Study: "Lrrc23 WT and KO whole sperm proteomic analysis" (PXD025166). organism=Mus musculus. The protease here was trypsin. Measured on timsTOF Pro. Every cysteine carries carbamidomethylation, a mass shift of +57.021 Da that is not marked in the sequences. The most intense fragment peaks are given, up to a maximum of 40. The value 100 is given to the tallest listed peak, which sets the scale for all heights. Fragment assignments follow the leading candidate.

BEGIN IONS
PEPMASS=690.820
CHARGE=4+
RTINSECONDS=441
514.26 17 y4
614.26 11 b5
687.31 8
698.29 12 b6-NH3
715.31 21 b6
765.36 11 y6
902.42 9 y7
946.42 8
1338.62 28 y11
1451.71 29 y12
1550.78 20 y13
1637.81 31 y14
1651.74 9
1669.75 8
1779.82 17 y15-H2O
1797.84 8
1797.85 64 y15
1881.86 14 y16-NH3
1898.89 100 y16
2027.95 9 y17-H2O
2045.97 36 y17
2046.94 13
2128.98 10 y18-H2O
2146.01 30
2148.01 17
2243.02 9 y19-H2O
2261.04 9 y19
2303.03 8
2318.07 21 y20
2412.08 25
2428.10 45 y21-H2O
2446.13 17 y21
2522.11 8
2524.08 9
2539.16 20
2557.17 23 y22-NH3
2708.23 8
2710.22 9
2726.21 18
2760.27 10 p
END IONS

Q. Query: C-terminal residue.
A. Lysine, K.

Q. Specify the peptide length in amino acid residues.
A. Number of residues: 23.

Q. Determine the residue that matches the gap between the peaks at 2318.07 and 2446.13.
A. Measured gap 128.06 versus residue mass 128.06: a match to glutamine (Q).

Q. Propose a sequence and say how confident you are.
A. WQQGNTFTCSVLHEGLHNHHTEK, 0.99

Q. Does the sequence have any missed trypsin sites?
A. Count: 0.

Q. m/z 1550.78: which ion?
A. m/z 1550.78 corresponds to y13, i.e. the last 13 residues (VLHEGLHNHHTEK), charge 1+.